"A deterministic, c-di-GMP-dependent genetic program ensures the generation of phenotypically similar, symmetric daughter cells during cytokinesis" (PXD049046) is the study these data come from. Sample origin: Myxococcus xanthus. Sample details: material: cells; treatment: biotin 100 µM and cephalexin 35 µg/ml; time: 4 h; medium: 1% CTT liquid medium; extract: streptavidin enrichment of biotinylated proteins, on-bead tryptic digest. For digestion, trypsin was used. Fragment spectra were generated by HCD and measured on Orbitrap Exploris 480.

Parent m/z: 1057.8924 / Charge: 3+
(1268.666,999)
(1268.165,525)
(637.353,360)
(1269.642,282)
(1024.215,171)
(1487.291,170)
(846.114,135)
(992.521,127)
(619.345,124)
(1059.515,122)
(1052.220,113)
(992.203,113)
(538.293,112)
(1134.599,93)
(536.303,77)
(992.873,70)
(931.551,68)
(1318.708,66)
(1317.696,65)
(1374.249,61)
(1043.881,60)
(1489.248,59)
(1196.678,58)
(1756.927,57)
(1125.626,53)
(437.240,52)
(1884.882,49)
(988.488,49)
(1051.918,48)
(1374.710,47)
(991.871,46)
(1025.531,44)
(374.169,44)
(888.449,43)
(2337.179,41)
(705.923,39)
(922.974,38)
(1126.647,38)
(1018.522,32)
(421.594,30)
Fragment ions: 931.551 is y9, 1125.626 is y11, 1196.678 is y12, 1756.927 is y18, 1268.165 is y25++, 1317.696 is y26++, 1374.249 is y27++, 1487.291 is y29++, 1024.215 is y30+++, 538.293 is b5, 637.353 is b6, 988.488 is b19++, 619.345 is b6-H2O, 888.449 is b9-NH3, 1052.220 is parent-NH3+++, 437.240 is internal PPEL, 1268.666 is y25++ isotope
Likeliest peptide: TPPELVPGNPLHYASGMTLAGHTSGLLITAR (prob. 90%)
Monoisotopic mass: 3170.6547 Da; Matched intensity: 64%; Cleavages seen: 9 of 30; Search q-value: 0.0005; Observed mass: 3170.655 Da; Residues the ladder does not order: P3-E4, P7-Y13, A14-L19, G21-H22, T23-R31